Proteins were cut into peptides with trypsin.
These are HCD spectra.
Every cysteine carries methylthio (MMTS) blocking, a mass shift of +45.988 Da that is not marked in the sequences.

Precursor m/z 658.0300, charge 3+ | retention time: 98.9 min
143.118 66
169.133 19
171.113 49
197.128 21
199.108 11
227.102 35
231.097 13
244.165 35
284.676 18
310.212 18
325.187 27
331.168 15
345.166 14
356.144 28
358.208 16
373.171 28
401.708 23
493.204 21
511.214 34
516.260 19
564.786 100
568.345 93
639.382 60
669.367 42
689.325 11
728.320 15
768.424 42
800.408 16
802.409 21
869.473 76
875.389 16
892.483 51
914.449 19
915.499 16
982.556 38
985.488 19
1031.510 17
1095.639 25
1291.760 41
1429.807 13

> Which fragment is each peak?
y5: 568.345
y8: 869.473
a2: 143.118
y6: 639.382
y16-H2O++: 892.483
b2: 171.113
y7: 768.424
y9: 982.556
y2: 244.165
int PLN: 325.187
y10: 1095.639
int EEHP: 493.204
y5++: 284.676
y3: 358.208
b6-H2O++: 331.168
int TE: 231.097
int PT: 199.108

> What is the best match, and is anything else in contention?
VALEEHPTLLTEAPLNPK
Certainty: confident
Probable co-eluting peptide: SPTGPSNSFLANMGGTVAHK (3+), giving y7 669.367, b8 728.320, y8 800.408, b9 875.389, y9 914.449, y10 985.488